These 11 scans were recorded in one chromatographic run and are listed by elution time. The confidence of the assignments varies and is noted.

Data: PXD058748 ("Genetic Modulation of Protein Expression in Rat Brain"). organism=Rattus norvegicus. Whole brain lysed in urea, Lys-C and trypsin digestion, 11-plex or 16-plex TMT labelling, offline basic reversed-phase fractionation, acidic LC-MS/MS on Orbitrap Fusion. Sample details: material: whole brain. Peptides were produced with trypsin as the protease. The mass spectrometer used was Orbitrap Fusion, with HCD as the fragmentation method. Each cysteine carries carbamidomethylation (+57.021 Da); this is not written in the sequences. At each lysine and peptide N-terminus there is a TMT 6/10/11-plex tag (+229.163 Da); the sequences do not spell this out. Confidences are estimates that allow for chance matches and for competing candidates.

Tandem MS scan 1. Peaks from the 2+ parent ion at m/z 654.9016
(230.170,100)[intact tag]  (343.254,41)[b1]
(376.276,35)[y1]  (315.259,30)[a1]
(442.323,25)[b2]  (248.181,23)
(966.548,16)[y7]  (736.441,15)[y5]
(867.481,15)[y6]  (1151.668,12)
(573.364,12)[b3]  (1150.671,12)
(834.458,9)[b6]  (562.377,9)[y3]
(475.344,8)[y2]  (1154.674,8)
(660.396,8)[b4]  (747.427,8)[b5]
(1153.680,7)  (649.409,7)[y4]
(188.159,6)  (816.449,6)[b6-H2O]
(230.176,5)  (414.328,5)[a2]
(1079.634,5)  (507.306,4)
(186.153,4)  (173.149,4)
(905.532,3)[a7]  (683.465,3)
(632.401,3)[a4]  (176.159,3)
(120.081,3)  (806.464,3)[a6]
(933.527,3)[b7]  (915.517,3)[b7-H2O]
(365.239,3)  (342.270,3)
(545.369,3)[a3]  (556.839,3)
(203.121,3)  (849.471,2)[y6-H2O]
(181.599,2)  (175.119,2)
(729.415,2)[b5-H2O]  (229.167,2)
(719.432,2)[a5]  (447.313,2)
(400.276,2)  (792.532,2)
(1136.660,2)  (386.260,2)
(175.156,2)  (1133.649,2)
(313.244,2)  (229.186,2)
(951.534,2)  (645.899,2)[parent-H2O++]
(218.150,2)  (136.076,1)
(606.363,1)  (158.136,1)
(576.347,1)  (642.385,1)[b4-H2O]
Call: IVMSSSVK, firm, 99%
PTMs: only the fixed ones
Chemical formula: C52[13C]8H107N11[15N]2O16S
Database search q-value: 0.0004

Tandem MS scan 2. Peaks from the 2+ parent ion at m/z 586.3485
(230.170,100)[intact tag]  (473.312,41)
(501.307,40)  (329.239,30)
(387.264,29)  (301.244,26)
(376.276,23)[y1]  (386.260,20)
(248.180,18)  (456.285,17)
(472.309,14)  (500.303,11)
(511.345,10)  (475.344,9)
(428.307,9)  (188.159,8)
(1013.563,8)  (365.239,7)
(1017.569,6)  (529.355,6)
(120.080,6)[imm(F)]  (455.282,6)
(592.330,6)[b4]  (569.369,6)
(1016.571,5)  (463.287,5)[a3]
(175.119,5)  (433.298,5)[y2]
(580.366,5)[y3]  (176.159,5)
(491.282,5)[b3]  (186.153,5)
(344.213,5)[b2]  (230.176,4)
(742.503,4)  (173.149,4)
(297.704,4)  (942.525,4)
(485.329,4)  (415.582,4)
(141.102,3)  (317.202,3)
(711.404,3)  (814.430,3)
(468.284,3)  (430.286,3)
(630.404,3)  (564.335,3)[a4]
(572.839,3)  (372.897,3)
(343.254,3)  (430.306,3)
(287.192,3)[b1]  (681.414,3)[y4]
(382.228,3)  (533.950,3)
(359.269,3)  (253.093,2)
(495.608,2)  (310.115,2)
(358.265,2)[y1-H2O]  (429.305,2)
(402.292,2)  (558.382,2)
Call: GGFTFGK, good, 90%
PTMs: only the fixed ones
Chemical formula: C50[13C]8H88N10[15N]2O13
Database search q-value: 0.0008

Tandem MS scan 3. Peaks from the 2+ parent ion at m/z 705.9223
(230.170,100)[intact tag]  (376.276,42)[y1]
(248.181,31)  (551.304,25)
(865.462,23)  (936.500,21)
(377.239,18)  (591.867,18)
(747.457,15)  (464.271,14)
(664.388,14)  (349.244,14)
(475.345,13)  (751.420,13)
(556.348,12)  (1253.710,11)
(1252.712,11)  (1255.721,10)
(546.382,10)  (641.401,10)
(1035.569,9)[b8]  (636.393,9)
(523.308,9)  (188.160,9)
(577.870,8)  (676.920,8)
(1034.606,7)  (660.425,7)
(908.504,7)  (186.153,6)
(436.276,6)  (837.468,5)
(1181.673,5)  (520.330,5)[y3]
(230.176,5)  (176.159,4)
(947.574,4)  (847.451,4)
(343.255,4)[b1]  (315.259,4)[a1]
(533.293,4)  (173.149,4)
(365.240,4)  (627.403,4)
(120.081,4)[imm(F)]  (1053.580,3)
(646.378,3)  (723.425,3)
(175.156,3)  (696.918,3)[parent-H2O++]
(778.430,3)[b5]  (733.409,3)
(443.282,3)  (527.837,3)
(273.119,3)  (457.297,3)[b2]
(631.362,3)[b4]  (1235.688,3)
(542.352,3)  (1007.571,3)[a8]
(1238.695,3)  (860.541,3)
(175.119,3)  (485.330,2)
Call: LNSSFIGSK, good, 90%
PTMs: only the fixed ones
Chemical formula: C58[13C]8H109N13[15N]2O18
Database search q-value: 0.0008

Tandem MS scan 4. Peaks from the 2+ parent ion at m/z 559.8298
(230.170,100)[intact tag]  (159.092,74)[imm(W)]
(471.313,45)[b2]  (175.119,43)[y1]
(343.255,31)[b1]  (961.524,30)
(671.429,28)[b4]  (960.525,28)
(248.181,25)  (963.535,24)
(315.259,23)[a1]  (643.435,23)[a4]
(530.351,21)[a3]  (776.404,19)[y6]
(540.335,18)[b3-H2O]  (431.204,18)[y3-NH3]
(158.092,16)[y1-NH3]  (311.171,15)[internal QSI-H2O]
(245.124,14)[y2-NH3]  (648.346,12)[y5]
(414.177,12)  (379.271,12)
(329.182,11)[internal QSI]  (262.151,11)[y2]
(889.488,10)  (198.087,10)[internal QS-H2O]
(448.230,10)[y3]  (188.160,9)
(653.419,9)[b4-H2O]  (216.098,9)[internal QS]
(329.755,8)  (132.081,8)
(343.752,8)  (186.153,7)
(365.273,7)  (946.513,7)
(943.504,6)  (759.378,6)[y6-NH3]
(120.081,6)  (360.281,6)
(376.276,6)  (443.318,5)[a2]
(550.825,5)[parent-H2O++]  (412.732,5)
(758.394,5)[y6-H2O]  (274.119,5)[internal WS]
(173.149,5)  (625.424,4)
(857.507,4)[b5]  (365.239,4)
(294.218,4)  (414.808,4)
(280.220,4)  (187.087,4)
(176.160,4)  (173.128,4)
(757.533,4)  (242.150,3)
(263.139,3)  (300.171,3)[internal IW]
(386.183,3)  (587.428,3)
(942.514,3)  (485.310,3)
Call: IQSIWSR, tentative, 60% or other, tentative, 40%

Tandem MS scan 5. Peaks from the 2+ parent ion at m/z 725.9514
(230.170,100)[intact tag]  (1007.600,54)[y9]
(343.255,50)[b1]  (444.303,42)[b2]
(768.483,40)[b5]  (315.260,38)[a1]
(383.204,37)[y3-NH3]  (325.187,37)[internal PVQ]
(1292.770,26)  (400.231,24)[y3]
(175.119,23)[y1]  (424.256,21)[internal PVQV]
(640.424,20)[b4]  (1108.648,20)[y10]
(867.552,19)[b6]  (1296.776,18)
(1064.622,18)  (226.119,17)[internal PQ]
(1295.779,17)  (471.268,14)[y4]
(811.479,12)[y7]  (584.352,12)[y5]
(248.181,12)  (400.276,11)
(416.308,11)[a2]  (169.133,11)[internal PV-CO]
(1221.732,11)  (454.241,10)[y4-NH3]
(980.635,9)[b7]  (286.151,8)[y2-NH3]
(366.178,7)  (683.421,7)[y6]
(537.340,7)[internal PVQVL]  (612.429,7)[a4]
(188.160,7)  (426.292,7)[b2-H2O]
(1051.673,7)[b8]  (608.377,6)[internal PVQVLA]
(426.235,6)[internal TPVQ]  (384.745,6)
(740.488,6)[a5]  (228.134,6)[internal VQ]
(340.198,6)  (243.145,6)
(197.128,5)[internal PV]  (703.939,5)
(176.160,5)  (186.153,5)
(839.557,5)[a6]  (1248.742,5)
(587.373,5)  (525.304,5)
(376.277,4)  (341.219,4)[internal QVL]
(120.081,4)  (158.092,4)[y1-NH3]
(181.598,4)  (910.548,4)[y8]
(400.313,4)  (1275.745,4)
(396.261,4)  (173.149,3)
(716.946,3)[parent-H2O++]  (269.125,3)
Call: LTPVQVLAPQR, firm, 99%
PTMs: only the fixed ones
Chemical formula: C63[13C]4H116N17[15N]O17
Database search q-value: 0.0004

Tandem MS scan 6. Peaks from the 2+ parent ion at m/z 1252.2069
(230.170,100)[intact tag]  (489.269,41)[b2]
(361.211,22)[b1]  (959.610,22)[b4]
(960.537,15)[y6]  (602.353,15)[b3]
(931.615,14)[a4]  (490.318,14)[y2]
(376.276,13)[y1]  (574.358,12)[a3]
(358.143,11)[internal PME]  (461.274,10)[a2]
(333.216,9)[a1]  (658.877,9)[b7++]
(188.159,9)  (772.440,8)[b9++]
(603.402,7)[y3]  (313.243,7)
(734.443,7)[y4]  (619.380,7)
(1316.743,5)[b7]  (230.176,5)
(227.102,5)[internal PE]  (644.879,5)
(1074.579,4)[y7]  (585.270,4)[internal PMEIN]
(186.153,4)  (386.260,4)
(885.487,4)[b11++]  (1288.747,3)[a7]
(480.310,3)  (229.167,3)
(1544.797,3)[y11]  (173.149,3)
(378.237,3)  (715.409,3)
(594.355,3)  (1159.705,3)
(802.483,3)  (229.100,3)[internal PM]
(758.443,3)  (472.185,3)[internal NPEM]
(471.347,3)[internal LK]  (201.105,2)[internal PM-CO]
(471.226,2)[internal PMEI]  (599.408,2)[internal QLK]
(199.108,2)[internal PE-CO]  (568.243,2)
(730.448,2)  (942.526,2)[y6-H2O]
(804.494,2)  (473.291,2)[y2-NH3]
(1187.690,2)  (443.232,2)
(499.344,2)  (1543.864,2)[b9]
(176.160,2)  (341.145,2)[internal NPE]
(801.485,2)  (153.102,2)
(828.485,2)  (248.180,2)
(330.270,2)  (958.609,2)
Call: MQLKPMEINPEMLNK, firm, 99%
PTMs: only the fixed ones
Chemical formula: C102[13C]12H194N23[15N]3O29S3
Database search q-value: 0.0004

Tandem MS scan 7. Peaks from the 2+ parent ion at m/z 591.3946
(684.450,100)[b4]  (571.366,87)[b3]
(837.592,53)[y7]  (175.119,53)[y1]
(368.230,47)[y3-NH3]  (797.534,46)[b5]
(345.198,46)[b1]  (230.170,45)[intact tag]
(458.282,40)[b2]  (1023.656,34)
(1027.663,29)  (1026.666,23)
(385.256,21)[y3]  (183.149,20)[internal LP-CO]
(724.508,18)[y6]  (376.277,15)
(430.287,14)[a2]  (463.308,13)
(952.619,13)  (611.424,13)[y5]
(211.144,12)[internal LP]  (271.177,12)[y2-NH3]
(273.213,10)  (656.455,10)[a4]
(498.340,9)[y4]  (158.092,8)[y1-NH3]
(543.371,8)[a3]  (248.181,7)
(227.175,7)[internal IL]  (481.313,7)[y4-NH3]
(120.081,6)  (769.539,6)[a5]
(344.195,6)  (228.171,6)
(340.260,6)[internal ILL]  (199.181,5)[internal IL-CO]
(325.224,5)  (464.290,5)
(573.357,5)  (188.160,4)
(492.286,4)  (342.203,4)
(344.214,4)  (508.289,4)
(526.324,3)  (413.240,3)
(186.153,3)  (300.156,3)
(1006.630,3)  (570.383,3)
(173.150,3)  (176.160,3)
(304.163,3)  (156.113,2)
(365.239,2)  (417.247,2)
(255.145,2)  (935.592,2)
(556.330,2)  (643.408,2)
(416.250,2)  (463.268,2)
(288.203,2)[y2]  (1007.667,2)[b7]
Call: DILLLPLR, firm, 99%
PTMs: only the fixed ones
Chemical formula: C53[13C]4H101N12[15N]O13
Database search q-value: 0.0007

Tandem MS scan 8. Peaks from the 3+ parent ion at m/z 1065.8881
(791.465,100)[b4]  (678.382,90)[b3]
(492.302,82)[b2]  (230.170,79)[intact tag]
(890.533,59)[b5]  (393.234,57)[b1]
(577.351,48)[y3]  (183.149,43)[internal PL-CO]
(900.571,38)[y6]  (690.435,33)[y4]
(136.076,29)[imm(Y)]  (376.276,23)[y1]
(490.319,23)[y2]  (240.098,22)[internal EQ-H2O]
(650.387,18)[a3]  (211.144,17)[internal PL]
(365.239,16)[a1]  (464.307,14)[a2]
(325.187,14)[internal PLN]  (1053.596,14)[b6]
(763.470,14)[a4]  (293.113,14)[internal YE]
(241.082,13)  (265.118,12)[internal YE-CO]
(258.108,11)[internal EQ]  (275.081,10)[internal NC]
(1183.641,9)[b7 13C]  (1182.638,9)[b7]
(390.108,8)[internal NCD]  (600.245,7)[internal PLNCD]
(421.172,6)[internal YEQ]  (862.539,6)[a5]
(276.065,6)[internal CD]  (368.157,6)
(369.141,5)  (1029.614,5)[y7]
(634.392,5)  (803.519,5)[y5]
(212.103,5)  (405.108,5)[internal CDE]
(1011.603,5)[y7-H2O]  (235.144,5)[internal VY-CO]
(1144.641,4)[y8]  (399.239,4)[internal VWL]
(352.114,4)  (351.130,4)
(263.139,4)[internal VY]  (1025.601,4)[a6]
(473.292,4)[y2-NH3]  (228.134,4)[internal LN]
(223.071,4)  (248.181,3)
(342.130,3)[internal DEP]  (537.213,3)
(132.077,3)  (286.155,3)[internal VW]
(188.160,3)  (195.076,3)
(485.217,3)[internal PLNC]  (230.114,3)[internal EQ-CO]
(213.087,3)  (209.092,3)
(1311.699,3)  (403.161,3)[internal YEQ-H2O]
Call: YVWLVYEQEQPLNCDEPILSNK, firm, 99%
PTMs: only the fixed ones
Chemical formula: C140[13C]8H225N31[15N]2O43S
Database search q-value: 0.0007

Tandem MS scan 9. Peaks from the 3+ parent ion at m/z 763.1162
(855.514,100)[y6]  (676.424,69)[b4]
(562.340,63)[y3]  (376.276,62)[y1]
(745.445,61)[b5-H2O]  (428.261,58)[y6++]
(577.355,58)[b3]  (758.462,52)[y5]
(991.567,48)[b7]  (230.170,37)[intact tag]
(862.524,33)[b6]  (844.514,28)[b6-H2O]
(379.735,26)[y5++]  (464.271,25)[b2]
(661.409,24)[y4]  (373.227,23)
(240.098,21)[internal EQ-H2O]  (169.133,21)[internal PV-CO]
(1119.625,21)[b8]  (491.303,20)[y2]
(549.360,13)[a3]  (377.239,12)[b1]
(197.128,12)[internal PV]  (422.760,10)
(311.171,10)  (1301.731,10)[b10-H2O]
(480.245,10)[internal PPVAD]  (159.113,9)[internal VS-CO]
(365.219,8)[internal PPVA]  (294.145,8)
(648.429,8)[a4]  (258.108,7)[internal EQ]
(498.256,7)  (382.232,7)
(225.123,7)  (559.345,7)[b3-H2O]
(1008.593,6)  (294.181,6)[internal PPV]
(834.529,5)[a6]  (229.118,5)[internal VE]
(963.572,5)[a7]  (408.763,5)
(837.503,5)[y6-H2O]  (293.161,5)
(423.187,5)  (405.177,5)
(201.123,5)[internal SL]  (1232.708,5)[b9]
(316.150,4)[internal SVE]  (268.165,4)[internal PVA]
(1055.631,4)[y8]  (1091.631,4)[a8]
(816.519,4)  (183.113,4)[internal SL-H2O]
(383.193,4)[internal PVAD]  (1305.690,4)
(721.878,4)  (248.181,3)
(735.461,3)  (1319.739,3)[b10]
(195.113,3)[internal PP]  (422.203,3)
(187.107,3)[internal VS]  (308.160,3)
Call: FSLVSVEQLSLPPVADK, firm, 99%
PTMs: only the fixed ones
Chemical formula: C100[13C]8H177N21[15N]2O30
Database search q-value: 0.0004

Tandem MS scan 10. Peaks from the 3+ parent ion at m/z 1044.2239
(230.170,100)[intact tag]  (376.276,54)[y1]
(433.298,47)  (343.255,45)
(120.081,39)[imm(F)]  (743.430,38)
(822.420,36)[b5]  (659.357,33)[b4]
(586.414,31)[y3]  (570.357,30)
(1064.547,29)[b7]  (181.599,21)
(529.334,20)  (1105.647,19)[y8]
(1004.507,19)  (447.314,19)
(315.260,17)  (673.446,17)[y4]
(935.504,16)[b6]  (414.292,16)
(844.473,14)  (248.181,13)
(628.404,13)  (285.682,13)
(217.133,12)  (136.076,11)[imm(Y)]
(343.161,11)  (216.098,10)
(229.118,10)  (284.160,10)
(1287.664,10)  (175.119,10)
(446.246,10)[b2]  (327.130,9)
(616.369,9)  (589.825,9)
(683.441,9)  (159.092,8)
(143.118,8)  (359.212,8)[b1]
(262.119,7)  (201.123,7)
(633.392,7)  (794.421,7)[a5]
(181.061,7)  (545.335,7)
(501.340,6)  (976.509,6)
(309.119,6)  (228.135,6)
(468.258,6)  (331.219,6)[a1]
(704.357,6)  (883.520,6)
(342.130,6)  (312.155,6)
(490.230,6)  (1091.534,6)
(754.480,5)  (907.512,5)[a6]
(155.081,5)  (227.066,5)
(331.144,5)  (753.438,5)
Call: ESVNYLESQQNMFLIPTSFSPLK, good, 90%
PTMs: only the fixed ones
Chemical formula: C137[13C]8H226N30[15N]2O42S
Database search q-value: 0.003

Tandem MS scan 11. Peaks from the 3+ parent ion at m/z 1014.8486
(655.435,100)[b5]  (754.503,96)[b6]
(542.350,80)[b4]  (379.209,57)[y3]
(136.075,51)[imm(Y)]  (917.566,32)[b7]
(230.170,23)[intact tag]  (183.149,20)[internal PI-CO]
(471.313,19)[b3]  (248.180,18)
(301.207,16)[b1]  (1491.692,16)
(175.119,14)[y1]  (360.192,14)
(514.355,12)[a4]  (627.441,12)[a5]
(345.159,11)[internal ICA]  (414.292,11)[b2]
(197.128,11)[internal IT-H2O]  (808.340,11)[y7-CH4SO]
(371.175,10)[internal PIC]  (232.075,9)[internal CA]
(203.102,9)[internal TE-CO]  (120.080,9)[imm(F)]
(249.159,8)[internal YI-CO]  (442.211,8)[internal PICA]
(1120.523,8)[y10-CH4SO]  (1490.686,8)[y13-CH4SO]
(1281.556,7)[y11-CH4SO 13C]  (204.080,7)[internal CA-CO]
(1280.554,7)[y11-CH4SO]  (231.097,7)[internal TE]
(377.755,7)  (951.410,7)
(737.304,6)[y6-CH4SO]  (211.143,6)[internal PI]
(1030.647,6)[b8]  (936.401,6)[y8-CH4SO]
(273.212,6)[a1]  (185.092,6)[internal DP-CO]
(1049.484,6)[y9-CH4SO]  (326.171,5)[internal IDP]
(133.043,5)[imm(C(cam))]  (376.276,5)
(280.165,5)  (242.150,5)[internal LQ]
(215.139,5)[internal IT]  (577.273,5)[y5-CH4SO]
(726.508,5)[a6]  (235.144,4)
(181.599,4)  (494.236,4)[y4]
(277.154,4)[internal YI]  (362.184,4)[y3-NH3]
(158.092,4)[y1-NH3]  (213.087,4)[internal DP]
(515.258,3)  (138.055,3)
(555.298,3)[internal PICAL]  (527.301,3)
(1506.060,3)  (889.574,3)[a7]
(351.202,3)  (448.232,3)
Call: ALGAIVYITEIDPICALQACM(ox)DGFR, good, 90%
PTMs: oxidation on M21
Chemical formula: C131[13C]4H217N32[15N]O40S3
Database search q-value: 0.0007